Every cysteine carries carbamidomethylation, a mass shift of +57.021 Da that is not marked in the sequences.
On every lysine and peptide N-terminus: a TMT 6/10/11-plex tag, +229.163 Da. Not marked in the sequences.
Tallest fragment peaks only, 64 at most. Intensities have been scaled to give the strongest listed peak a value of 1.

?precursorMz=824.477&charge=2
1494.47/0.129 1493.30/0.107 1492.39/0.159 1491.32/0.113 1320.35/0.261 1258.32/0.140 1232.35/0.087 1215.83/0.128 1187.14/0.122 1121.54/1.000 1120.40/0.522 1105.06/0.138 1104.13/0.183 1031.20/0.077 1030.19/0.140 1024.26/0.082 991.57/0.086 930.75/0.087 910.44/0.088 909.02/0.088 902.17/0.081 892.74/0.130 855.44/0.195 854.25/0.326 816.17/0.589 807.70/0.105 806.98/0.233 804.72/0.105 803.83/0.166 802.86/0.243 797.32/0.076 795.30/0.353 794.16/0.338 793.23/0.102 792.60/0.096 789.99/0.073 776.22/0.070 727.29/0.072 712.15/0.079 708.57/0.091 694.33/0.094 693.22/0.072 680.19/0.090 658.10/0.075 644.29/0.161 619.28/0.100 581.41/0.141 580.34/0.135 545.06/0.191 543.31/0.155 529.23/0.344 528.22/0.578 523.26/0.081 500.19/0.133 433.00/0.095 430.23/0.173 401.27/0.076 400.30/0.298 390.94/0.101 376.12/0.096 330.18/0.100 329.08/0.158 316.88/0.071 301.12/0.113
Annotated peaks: y(1) = 376.12 | y(2) = 433.00 | y(3) = 580.34 | y(4) = 693.22 | y(5) = 794.16 | y(9) = 1120.40 | b(1) = 329.08 | b(2) = 400.30 | b(3) = 528.22 | b(7) = 854.25 | y(5)-18 = 776.22 | a(1) = 301.12 | a(3) = 500.19 | prec-17^2 = 816.17 | b(2) iso1 = 401.27 | b(7) iso1 = 855.44
Best hit: VAQPGGDTIFGK, near certain, 99%
PTMs: only the fixed ones; Elemental formula: C69[13C]8H124N16[15N]2O21; Share of listed intensity explained: 35%; Backbone bonds with an ion: 8 of 11; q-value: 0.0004; Source protein: Adenosine 5'-monophosphoramidase HINT1 (Hint1, P70349); Measured neutral mass: 1646.939 Da; Cleavage: one end was not made by the enzyme; Order taken from the database: P4-D7

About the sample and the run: Sample species: Mus musculus. Conditions of this sample: material: jejunal tissue. The digestion used trypsin. Setup: Orbitrap Fusion Lumos, CID. Fragment m/z values are accurate only to about 0.5.